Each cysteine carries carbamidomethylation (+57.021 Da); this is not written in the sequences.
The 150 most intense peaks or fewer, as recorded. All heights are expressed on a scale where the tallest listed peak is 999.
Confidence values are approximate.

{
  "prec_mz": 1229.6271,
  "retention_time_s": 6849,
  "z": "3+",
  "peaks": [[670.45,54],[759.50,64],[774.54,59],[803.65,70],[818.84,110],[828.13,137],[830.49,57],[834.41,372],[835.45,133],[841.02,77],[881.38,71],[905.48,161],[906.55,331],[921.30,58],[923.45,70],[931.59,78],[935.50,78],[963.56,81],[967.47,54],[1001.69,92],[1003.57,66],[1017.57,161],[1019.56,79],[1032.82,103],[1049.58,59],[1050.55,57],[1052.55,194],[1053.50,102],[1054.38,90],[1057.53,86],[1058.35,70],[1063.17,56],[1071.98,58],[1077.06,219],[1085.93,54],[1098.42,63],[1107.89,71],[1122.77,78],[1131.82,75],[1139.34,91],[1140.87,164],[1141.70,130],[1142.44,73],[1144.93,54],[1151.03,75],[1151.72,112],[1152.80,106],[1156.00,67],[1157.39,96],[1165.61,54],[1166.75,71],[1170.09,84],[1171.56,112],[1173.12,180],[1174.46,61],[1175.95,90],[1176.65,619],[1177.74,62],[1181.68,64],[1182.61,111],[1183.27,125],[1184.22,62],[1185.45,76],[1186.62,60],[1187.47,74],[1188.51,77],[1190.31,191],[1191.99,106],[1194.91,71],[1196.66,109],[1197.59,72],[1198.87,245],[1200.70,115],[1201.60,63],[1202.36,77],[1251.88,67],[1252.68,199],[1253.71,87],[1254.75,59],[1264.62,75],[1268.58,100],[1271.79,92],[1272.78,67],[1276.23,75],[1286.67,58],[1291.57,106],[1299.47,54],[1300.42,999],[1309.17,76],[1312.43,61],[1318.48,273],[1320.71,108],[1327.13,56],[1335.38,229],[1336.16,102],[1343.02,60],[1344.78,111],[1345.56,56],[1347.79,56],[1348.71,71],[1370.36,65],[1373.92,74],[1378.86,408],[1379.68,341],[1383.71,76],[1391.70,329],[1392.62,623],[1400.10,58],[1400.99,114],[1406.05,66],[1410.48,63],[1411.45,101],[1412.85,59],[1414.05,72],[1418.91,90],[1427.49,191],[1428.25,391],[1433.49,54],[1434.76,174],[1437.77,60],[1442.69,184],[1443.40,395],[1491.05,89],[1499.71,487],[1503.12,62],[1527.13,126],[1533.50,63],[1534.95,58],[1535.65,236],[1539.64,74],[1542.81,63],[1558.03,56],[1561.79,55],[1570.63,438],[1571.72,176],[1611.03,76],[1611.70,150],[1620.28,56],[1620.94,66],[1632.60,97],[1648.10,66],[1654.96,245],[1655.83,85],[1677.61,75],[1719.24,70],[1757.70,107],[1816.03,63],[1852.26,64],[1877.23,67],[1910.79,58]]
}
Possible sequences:
#1 FSTLVAAIQSAGLM[Oxidation]ENLNRPGTFTVFAPTNEAFR, probability 0.90
Error: +0.9 ppm | Backbone bonds with an ion: 13 of 33 | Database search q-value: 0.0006 | Order taken from the database: F1-V5, A11-N16, L17-R19, P20-F23, P28-R34
Matched peaks: 1499.71 y27^2+ | 1570.63 y29^2+ | 1378.86 y25^2+ | 834.41 y7 | 1391.70 b26^2+ | 1318.48 b25^2+ | 1654.96 y15 | 1335.38 y24^2+ | 1252.68 y11 | 1052.55 y9 | 1427.49 b27^2+ | 1442.69 y26^2+ | 905.48 y8 | 828.13 y15^2+ | 835.45 y7 isotope | 1151.72 y10 or y32^3+ | 1053.50 y9 isotope | 1268.58 b24^2+ | 1253.71 y11 isotope | 1655.83 y15 isotope | 1019.56 y18^2+ | 931.59 b9 | 1534.95 y28^2+

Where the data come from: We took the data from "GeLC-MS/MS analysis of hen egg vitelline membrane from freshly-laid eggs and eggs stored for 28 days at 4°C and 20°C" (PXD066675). The sample comes from Gallus gallus. Conditions of this sample: strain: Lohmann Tradition laying hens; material: egg vitelline membrane; time: 28 days storage; treatment: storage at 4 °C. Enzyme: trypsin. Spectra were acquired on LTQ Orbitrap Velos. MS2 resolution: low (0.5 m/z tolerance).